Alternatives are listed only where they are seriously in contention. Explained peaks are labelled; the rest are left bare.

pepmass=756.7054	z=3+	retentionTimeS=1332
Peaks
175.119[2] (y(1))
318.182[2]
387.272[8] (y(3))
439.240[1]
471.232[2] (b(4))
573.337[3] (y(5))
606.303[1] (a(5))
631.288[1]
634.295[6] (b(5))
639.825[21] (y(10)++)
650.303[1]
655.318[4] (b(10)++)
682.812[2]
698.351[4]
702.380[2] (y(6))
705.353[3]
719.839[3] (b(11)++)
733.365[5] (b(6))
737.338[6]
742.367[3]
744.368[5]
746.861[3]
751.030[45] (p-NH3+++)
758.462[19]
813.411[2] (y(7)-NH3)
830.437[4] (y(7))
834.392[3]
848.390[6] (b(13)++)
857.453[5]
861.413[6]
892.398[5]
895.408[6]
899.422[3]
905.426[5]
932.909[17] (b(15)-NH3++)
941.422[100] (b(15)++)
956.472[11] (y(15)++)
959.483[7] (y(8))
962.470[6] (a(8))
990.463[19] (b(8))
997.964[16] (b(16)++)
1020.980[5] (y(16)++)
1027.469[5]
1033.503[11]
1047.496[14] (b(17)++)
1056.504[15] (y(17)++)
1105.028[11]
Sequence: RAENYVQEYREQEADLVR
Probability: 0.99
PTMs: none; Calculated monoisotopic mass: 2267.0931 Da; Error: +0.6 ppm; Explained intensity: 74%; Protein match: 60S ribosomal protein L7 (PPAR00522_LOCUS6996, A0A7S0YHE6); Order not shown by the fragments: Q7-E8, Y9-R10, A14-D15

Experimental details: Species: Polytomella sp. SAG 198.80. Conditions of this sample: strain: SAG 198.80; material: cells; medium: HBP medium with butyrate (1 gC/L); time: exponential growth phase. Enzyme: trypsin. Data acquired on Q Exactive HF.